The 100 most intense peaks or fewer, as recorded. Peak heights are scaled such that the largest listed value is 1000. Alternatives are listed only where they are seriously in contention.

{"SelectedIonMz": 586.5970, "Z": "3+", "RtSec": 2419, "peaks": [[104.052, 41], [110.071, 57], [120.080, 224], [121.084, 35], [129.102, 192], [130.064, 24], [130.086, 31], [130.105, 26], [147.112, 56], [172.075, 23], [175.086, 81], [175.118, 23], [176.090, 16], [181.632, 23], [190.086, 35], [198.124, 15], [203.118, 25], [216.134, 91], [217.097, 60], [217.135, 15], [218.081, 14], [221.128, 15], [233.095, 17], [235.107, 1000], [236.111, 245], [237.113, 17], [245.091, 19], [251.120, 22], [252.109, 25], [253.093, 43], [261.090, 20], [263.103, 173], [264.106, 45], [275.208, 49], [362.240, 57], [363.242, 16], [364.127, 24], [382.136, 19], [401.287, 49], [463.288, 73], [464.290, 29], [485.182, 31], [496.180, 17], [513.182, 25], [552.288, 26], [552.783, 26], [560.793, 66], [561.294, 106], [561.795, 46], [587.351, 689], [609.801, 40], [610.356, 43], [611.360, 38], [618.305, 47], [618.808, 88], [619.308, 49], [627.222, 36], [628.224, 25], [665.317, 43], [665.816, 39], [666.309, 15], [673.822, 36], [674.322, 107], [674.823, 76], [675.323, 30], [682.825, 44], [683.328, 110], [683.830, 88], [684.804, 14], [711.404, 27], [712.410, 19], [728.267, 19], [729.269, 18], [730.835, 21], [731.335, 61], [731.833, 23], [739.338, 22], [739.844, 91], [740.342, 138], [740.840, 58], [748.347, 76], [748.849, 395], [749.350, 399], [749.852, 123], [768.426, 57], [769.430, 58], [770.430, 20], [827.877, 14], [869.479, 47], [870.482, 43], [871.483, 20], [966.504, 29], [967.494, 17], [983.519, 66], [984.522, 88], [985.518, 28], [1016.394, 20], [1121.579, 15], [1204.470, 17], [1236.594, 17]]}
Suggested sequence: DFMEDHNTGTFTSKK
Confidence: near certain, 99%
PTMs: none; Formula: C75H112N20O27S; Theoretical neutral mass: 1756.7726 Da; Error: -2.0 ppm; Share of listed intensity explained: 46%; Cleavages seen: 13 of 14; Precursor neutral mass: 1756.769 Da
Identified fragments:
235.107 → a_2
236.111 → a_2 isotope
120.080 → immonium F
129.102 → y_1-H2O
263.103 → b_2
216.134 → int(SK)
748.347 → y_13²⁺
463.288 → y_4
983.519 → y_9
560.793 → y_10²⁺
768.426 → y_7
110.071 → immonium H
362.240 → y_3
147.112 → y_1
275.208 → y_2
618.305 → y_11²⁺
869.479 → y_8
264.106 → b_2 isotope
682.825 → y_12²⁺
253.093 → int(DH)
610.356 → y_5
870.482 → y_8 isotope
104.052 → immonium M
673.822 → y_12-H2O²⁺
121.084 → immonium F isotope
130.086 → y_1-NH3
464.290 → y_4 isotope
711.404 → y_6
130.105 → y_1-H2O isotope
252.109 → int(HN)
364.127 → int(EDH-H2O)
739.338 → y_13-H2O²⁺
871.483 → y_8 2nd isotope
261.090 → int(ME)
382.136 → int(EDH)
245.091 → b_2-H2O
712.410 → y_6 isotope
233.095 → int(ME-CO)
496.180 → int(EDHN)
237.113 → a_2 2nd isotope
363.242 → y_3 isotope
217.135 → int(SK) isotope
198.124 → int(SK-H2O)

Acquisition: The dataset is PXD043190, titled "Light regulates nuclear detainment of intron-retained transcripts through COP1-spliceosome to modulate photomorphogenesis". Origin (species): Arabidopsis thaliana. Digestion of the proteins employed trypsin. Note that the data were acquired on Orbitrap Fusion with HCD fragmentation.